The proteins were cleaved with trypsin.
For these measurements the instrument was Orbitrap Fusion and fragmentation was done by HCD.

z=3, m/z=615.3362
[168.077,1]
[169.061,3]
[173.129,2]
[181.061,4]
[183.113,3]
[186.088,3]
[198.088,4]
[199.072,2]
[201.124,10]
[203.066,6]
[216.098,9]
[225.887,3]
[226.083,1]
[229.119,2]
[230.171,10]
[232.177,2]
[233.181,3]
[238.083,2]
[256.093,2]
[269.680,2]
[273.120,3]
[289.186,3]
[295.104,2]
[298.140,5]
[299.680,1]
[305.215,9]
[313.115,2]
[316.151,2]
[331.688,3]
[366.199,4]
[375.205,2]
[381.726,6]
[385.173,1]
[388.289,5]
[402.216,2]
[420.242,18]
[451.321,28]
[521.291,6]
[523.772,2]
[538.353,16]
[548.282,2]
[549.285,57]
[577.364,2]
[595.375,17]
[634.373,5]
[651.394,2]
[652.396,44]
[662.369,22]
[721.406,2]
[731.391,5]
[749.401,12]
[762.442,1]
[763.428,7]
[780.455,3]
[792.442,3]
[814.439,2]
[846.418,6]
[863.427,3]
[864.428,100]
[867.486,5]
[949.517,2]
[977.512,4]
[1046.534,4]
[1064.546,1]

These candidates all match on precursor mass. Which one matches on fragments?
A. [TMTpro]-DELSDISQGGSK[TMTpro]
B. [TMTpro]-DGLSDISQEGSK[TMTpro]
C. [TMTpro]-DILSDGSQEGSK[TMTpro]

Select A ([TMTpro]-DELSDISQGGSK[TMTpro]).

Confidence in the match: near certain, 99%
Peak identities:
* 864.428 = b5
* 549.285 = b2
* 652.396 = y4
* 451.321 = y1
* 662.369 = b3
* 420.242 = b1
* 595.375 = y3
* 538.353 = y2
* 749.401 = b4
* 201.124 = int LS
* 305.215 = whole tag
* 216.098 = int SQ
* 763.428 = y5-NH3
* 381.726 = y5-H2O++
* 846.418 = b5-H2O
* 521.291 = a2
* 203.066 = int SD
* 634.373 = a3
* 867.486 = y6
* 731.391 = b4-H2O
* 298.140 = int LSD-H2O
* 1046.534 = b7-H2O
* 977.512 = b6
* 198.088 = int SQ-H2O
* 780.455 = y5
* 289.186 = y3-H2O++
* 186.088 = int QG
* 273.120 = int SQG
* 183.113 = int LS-H2O
* 269.680 = y2++
* 316.151 = int LSD
* 949.517 = a6
* 721.406 = a4
* 173.129 = int LS-CO
* 229.119 = int DI
* 577.364 = y3-H2O
* 1064.546 = b7
* 762.442 = y5-H2O